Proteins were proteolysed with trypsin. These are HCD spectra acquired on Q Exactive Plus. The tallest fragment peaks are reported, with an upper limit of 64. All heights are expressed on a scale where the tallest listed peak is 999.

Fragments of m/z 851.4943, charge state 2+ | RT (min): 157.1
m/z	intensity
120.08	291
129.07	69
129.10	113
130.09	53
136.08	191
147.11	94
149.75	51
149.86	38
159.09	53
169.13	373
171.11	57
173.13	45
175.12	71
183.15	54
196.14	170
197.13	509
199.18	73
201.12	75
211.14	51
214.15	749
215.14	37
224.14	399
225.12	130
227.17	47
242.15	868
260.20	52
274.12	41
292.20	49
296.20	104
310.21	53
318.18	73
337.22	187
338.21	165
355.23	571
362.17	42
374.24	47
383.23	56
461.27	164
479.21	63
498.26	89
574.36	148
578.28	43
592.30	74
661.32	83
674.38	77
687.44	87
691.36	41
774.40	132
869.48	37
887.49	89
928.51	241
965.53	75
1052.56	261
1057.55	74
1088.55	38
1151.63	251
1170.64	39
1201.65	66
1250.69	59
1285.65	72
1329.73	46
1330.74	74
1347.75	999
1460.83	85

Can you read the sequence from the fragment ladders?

At charge 2+, a precursor m/z of 851.4943 gives a neutral mass of 1700.974 Da.

y series from the C-terminal end, starting value H2O + H+ (19.018):
y1 147.11: +128.09 = K
y2 260.20: +113.09 = L/I
y3 374.24: +114.04 = N
y4 461.27: +87.03 = S
y5 574.36: +113.09 = L/I
y6 687.44: +113.08 = L/I
y8 965.53: +278.09 = a gap that may be D + Y, or F + M, or M + M(+15.99) (this step gives no order)
y9 1052.56: +87.03 = S
y10 1151.63: +99.07 = V
y11 1250.69: +99.06 = V
y12 1347.75: +97.06 = P
y13 1460.83: +113.08 = L/I
What remains between the final y ion and the whole peptide (MH+)? 241.15 = a gap that may be L/I + Q (this step gives no order)

b series, reading in from the N-terminus, initial value a proton (1.007):
b2 242.15: +241.14 = a gap that may be L/I + Q (this step gives no order)
b3 355.23: +113.08 = L/I

Result: [241.14]LPVVS[278.09]LLSNLK, incomplete where a mass is shown. Leu and Ile weigh the same, so both are written L.

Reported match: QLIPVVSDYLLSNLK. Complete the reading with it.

Gap 241.14 -> QL (241.143)
Gap 278.09 -> DY (278.090)
Whole peptide: calculated 1700.971 Da, measured 1700.974.

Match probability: 0.99
Explained peaks: 129.10 = y1-H2O, 130.09 = y1-NH3, 136.08 = imm(Y), 147.11 = y1, 169.13 = internal PV-CO, 173.13 = internal LS-CO, 183.15 = internal IP-CO, 197.13 = internal PV, 199.18 = internal LI-CO, 201.12 = internal LS, 211.14 = internal IP, 214.15 = a2, 224.14 = b2-H2O, 225.12 = b2-NH3, 227.17 = internal LI, 242.15 = b2, 260.20 = y2, 296.20 = internal PVV, 310.21 = internal IPV, 337.22 = b3-H2O, 338.21 = b3-NH3, 355.23 = b3, 374.24 = y3, 383.23 = internal PVVS, 461.27 = y4, 498.26 = internal PVVSD, 574.36 = y5, 661.32 = internal PVVSDY, 674.38 = y12^2, 687.44 = y6, 965.53 = y8, 1052.56 = y9, 1151.63 = y10, 1250.69 = y11, 1329.73 = y12-H2O, 1347.75 = y12, 1460.83 = y13